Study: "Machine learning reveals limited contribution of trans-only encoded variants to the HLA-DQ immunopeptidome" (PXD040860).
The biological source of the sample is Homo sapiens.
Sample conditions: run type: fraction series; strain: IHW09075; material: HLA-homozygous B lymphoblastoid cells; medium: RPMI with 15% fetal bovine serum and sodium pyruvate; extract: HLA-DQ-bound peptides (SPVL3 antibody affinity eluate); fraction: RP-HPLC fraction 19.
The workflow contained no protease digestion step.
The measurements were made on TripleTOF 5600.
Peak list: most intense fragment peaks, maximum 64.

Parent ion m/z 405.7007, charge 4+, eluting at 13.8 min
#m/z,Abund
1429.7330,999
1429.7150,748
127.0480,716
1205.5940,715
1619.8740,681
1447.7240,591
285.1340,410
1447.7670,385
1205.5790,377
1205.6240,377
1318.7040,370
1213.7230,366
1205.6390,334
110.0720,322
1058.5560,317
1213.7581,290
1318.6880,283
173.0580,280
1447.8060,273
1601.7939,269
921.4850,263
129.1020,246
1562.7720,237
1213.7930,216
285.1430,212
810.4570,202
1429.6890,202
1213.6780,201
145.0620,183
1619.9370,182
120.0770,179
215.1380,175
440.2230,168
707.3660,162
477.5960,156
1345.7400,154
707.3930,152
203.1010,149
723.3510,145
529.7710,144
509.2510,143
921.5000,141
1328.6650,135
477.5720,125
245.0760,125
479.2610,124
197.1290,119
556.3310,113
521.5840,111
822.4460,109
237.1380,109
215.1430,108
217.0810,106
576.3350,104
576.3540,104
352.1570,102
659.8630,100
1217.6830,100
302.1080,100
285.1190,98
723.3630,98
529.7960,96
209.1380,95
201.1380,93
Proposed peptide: GDEIFHVDMAKKET
P(correct): 0.99
Other contenders: none found
Elemental formula: C70H110N18O24S; Intensity explained: 32%; Protein match: HLA class II histocompatibility antigen, DR alpha chain (HLA-DRA, P01903); Position in protein: 53-66; Neutral mass: 1618.774 Da; Order taken from the database: V7-D8, A10-T14
Peak labels:
y12-H2O: 1429.7150
y10: 1205.5940
y12: 1447.7240
immonium H: 110.0720
y9: 1058.5560
y11: 1318.6880
b2: 173.0580
y8: 921.4850
y13: 1562.7720
a2: 145.0620
y11+++: 440.2230
y6: 707.3660
y9++: 529.7710
y13+++: 521.5840
y5: 576.3350
int. HVD: 352.1570
y11++: 659.8630
b3: 302.1080